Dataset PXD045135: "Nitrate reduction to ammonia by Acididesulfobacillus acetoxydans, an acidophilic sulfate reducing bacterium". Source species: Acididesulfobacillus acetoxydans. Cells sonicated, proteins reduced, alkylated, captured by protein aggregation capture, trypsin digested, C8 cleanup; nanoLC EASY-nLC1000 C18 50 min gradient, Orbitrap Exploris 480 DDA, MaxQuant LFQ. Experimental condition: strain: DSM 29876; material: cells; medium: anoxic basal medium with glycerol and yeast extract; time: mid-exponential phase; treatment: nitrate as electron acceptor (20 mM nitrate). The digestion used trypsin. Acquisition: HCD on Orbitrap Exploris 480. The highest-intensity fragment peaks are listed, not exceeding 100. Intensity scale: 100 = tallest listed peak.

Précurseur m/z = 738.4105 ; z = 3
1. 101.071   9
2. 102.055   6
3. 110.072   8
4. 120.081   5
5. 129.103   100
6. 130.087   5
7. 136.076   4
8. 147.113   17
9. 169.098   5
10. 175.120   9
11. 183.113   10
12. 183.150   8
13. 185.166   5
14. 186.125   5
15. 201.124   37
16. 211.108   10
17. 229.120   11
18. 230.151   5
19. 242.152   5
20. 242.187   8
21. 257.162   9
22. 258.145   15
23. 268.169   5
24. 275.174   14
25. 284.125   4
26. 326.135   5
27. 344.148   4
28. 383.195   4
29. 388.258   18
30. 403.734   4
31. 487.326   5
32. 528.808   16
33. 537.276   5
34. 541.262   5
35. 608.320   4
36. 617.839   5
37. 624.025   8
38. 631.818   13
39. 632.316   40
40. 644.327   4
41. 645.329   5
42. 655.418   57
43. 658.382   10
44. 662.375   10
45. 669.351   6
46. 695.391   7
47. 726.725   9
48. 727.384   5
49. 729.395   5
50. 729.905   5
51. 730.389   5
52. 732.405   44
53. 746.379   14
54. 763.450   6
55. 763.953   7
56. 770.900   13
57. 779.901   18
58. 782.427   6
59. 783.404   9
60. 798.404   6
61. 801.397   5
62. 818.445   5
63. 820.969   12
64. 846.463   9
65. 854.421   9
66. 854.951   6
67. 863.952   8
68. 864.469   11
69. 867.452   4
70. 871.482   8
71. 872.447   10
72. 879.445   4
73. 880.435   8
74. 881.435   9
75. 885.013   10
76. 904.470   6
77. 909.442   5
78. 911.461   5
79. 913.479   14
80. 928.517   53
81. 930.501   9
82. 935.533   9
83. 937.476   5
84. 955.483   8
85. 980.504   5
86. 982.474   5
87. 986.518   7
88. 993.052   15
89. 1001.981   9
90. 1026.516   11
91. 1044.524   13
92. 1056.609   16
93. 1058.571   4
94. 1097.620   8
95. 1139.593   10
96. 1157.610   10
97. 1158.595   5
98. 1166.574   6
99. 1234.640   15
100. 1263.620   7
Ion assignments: 147.113 y1 +K | 275.174 y2 +Q | 388.258 y3 +L | 487.326 y4 +V | 655.418 y6 +PA | 871.482 y8 +TD | 928.517 y9 +G | 1056.609 y10 +K | 528.808 y10++ | 763.450 y15++ | 820.969 y16++ +D | 885.013 y17++ +K | 935.533 y18++ +T | 624.025 y18+++ | 993.052 y19++ +D | 662.375 y19+++ | 695.391 y20+++ +V | 229.120 b2 +EV | 344.148 b3 +D | 801.397 b7 | 872.447 b8 +A | 1044.524 b10 +TA | 1157.610 b11 +L | 779.901 b15++ | 863.952 b17++ +PA | 913.479 b18++ +V | 129.103 y1-H2O | 130.087 y1-NH3 | 257.162 y2-H2O | 258.145 y2-NH3 | 211.108 b2-H2O | 326.135 b3-H2O | 854.421 b8-H2O | 955.483 b9-H2O | 1026.516 b10-H2O | 1139.593 b11-H2O | 770.900 b15-H2O++ | 854.951 b17-H2O++ | 904.470 b18-H2O++ | 102.055 a1 | 201.124 a2 | 732.405 precursor-H2O+++ | 169.098 int. PA | 186.125 int. KG | 230.151 int. TK | 242.152 int. LQ | 242.187 int. LK | 268.169 int. PAV | 284.125 int. DPA | 383.195 int. DPAV | 101.071 immonium Q | 763.953 y15++ 13C
First choice: EVDTKDLATALKGTDPAVLQK
Confidence: confident
Modified residues: none
Theoretical neutral mass: 2212.1951 Da
From protein: Flagellar motor switch protein FliG (DEACI_0269, A0A8S0Y0A7)
Residues: 255-275
Taxon: Acididesulfobacillus acetoxydans
Measured neutral mass: 2212.210 Da
Order not fixed by the main ion series: T9-A10, T14-D15, P16-A17